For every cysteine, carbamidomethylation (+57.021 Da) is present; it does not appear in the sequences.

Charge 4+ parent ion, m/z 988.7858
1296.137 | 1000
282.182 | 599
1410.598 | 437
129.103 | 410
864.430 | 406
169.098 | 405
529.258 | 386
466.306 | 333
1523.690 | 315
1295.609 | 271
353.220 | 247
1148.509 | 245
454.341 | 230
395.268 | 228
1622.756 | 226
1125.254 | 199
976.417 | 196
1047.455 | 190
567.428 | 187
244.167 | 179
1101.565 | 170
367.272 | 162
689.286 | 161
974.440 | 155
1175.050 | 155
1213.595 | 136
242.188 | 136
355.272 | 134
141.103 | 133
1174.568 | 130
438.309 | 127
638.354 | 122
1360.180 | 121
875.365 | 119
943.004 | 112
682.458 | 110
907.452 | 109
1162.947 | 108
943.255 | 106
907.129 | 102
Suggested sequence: IAPALIAGNSLVLKPPTQGAVSCLHMVHCFHLAGFPK (confidence 90%)
Modified residues: only the fixed ones
Molecular formula: C180H287N49O45S3
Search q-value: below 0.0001
Precursor neutral mass: 3951.114 Da
Order taken from the database: I1-P3, G8-L13, P15-V27, H28-F35, P36-K37
Peak assignments:
129.103  y1-18
244.167  y2
282.182  b3
353.220  b4
395.268  internal PALI
438.309  a5
454.341  internal LVLK
466.306  b5
864.430  y23^3+
907.129  y24^3+
1101.565  y30^3+
1125.254  y31^3+
1162.947  y32^3+
1213.595  y10
1296.137  y23^2+
1360.180  y24^2+

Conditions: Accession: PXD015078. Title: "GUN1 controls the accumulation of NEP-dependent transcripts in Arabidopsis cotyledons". This sample is of Arabidopsis thaliana origin. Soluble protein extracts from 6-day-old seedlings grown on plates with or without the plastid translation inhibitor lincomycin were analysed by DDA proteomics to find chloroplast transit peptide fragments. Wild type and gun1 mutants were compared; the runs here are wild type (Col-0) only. The sample: strain: Col-0; genotype: wild type; material: seedlings (cotyledons); treatment: lincomycin; time: 6 days after sowing; extract: soluble protein fraction. Digest: trypsin. Data acquired on Q Exactive.